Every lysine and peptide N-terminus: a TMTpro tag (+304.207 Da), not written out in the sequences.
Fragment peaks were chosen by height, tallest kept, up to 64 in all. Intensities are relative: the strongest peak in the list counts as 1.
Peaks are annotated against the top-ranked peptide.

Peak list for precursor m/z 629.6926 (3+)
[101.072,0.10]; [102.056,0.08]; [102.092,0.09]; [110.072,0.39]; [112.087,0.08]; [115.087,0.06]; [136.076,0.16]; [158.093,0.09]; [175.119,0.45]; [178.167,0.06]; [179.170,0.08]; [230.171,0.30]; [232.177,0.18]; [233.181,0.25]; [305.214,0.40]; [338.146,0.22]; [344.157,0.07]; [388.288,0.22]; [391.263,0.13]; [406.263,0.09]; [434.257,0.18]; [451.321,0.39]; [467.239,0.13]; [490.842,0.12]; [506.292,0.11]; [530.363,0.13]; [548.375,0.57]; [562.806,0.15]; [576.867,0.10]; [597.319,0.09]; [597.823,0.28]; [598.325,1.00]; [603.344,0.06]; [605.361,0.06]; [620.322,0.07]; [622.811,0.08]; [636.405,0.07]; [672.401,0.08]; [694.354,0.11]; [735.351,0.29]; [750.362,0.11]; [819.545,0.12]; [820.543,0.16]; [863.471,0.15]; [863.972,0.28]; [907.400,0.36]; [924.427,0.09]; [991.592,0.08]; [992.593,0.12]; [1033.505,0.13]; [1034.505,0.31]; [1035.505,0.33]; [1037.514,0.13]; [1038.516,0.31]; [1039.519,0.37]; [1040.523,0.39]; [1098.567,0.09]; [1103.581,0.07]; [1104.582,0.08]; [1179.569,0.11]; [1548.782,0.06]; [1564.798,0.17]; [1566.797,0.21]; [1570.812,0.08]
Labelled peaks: y1 (451.321), y2 (548.375), y3 2+ (490.842), y5 2+ (576.867), b1 (434.257), b3 (620.322), b4 (735.351), b6 (907.400), y2-H2O (530.363), a1 (406.263), imm E (102.056), tag ion (305.214)
Assignment: EGEDGDKPK, good, 90%
Mods: only the fixed ones
Precursor error: -0.4 ppm
Bonds covered: 6 of 8
Protein: Nucleolar protein 14 (Nop14, Q8R3N1)
Location: 177-185
Species: Mus musculus

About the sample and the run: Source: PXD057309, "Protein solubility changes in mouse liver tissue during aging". Biological source: Mus musculus. Liver fractions run on short gels, in-gel trypsin digestion, TMT 18-plex labelling, pooled, basic pH reverse-phase offline fractionation, nano C18 acidic LC-MS/MS (90 min) in data-dependent HCD mode. Experimental condition: run type: fraction series; material: liver; fraction: 22. Proteolytic enzyme: trypsin. Acquisition details: instrument Orbitrap Exploris 480, fragmentation HCD.